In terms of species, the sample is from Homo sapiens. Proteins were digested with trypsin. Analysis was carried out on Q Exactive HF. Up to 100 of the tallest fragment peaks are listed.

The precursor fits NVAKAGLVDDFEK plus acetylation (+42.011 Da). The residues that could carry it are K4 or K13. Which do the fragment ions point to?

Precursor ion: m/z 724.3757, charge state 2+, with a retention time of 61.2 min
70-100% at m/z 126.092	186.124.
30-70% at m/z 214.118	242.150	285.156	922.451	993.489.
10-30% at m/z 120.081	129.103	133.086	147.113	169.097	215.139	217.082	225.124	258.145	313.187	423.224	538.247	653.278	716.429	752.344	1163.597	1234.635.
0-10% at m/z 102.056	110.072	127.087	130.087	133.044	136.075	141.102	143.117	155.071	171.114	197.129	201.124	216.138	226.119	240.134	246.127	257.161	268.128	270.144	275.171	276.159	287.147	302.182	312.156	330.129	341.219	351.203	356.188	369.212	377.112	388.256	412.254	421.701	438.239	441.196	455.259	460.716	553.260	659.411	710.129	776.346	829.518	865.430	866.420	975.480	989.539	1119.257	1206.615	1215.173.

Modification site K4, peptide NVAK(ac)AGLVDDFEK. The observation of y5 at 653.278, y8 at 922.451 and y9 at 993.489 is consistent with K4 and inconsistent with K13.

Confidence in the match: 0.99
Fragment annotation: y1 (147.113), y2 (276.159), y3 (423.224), y4 (538.247), y5 (653.278), y6 (752.344), y7 (865.430), y8 (922.451), y9 (993.489), y10 (1163.597), y11 (1234.635), b2 (214.118), b3 (285.156), b4 (455.259), y1-H2O (129.103), y1-NH3 (130.087), y2-H2O (258.145), y9-H2O (975.480), b3-NH3 (268.128), b4-NH3 (438.239), a2 (186.124), a3 (257.161), internal VA (171.114), internal AK(ac) (242.150), internal AK(ac)A (313.187), internal VDD (330.129), internal VAK(ac) (341.219), internal VAK(ac)A (412.254), imm E (102.056), imm F (120.081), imm K(ac)-NH3 (126.092), imm K(ac) (143.117)